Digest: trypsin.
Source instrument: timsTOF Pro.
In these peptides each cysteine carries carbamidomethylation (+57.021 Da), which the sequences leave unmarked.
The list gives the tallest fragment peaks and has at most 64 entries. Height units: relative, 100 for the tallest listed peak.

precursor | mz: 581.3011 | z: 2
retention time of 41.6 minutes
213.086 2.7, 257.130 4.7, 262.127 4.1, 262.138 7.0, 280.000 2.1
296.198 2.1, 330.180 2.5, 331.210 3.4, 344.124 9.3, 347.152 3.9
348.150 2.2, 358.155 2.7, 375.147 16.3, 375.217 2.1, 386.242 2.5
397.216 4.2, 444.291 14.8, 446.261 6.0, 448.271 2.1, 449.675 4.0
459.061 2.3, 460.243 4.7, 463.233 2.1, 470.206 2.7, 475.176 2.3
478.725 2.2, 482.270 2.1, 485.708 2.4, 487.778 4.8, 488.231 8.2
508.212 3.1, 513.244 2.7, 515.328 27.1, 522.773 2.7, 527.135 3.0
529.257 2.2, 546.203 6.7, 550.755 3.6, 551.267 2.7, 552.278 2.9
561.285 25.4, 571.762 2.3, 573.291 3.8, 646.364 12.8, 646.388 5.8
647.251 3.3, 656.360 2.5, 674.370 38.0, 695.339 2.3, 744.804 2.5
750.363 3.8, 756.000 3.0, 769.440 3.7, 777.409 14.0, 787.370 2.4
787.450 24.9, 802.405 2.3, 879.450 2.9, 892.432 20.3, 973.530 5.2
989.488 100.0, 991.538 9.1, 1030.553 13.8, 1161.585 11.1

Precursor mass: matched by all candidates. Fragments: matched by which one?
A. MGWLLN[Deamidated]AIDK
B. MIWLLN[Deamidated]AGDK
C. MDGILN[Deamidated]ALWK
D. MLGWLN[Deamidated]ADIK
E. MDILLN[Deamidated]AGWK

A
Matched b and y ions: 11 for A, 2 for B, 1 for C, 7 for D and 1 for E.

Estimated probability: 0.99
Matched peaks:
m/z 262.14: y2
m/z 375.22: y3
m/z 446.26: y4
m/z 561.29: y5
m/z 674.37: y6
m/z 787.45: y7
m/z 973.53: y8
m/z 1030.55: y9
m/z 375.15: b3
m/z 488.23: b4
m/z 787.37: b7
m/z 656.36: y6-H2O
m/z 769.44: y7-H2O
m/z 347.15: a3
m/z 1161.59: precursor